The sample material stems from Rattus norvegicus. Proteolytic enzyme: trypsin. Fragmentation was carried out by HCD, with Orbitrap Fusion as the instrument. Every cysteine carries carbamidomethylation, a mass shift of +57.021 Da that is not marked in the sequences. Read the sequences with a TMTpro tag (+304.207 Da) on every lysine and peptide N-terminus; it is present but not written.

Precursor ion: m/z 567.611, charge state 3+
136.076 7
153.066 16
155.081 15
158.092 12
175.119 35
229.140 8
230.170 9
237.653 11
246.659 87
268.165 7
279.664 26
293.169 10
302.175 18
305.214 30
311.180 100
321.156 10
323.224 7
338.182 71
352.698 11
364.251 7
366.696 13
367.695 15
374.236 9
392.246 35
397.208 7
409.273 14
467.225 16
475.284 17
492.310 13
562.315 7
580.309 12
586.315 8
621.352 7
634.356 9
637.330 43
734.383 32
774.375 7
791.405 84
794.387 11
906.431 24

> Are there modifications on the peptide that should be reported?
Yes. Mods: oxidation on M2.

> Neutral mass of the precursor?
With 1.00728 as the proton mass, (m/z − 1.00728) × 3 = 1699.811 Da.

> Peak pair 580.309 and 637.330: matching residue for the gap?
The observed gap, 57.021, agrees with the residue mass of glycine (G), 57.021.

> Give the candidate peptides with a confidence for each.
SM(+15.99)EQNGPGLEYR (99%)

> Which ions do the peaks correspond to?
175.119 → y1+
338.182 → y2+
467.225 → y3+
580.309 → y4+
637.330 → y5+
734.383 → y6+
367.695 → y6++
791.405 → y7+
392.246 → b1+
158.092 → y1-NH3+
321.156 → y2-NH3+
774.375 → y7-NH3+
475.284 → b2-CH4SO+
364.251 → a1+
155.081 → GP internal
268.165 → PGL internal
397.208 → PGLE internal
136.076 → Y immonium
305.214 → cleaved tag